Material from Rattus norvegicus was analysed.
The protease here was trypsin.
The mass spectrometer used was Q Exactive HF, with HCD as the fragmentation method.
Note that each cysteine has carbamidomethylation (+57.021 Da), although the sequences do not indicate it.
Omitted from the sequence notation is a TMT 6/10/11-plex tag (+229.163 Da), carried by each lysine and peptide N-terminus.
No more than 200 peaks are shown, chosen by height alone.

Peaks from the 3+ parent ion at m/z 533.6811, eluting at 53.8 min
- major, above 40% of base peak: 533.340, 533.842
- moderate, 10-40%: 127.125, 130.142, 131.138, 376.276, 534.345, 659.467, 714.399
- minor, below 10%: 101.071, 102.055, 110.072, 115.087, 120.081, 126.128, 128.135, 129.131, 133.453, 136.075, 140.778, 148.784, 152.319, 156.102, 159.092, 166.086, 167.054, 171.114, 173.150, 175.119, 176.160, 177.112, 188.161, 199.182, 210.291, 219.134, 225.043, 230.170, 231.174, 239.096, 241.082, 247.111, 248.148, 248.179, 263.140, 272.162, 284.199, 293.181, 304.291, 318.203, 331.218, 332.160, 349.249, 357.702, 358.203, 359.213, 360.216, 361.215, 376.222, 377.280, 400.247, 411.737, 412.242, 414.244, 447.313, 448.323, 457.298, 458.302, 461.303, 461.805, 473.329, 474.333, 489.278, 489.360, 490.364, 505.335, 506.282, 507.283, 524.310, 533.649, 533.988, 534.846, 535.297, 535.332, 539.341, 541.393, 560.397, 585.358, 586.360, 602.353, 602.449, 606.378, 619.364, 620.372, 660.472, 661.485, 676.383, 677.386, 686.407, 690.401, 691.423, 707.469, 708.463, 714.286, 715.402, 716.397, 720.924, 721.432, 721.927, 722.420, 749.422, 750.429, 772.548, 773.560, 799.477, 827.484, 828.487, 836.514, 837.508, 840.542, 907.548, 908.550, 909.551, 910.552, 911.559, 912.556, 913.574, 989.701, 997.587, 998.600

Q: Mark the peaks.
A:
376.276: y_1
489.360: y_2
602.449: y_3
659.467: y_4
772.548: y_5
457.298: b_3
585.358: b_4
714.399: b_5
827.484: b_6
997.587: b_8
686.407: a_5
284.199: int(LIG)
101.071: Imm-Q
102.055: Imm-E
230.170: intact tag
126.128: tag reporter
127.125: tag reporter
128.135: tag reporter
129.131: tag reporter
130.142: tag reporter
131.138: tag reporter
231.174: intact tag iso1
377.280: y_1 iso1
458.302: b_3 iso1
490.364: y_2 iso1
586.360: b_4 iso1
660.472: y_4 iso1
715.402: b_5 iso1
828.487: b_6 iso1

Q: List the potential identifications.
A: GGIQELIGLIK (0.99)